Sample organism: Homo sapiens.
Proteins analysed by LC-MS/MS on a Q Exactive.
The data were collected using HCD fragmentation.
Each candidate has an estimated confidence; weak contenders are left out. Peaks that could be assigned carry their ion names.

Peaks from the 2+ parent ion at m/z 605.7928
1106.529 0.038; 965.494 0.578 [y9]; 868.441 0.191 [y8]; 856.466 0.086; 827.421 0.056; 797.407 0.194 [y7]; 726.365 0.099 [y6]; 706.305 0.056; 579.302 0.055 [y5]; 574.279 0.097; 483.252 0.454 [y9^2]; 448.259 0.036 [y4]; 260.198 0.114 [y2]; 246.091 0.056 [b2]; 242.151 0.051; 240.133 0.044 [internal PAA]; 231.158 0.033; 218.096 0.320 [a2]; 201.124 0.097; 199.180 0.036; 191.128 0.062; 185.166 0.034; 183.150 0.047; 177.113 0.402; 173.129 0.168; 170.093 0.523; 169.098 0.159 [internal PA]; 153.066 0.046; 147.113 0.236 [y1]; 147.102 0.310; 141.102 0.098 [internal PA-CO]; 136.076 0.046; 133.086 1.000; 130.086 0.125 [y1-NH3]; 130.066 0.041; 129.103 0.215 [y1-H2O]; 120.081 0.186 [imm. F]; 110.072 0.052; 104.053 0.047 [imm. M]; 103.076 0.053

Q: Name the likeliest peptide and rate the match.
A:
* NMPAAFMGMLK (confident, 99%)

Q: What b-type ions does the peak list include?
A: b2.

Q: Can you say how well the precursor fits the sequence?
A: Error +0.2 ppm vs. calculated m/z 605.7927.

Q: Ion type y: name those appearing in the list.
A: y1, y2, y4, y5, y6, y7, y8 and y9.

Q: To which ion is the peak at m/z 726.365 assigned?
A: Peak m/z 726.365 -> y6: the last 6 residues (FMGMLK), charge 1+.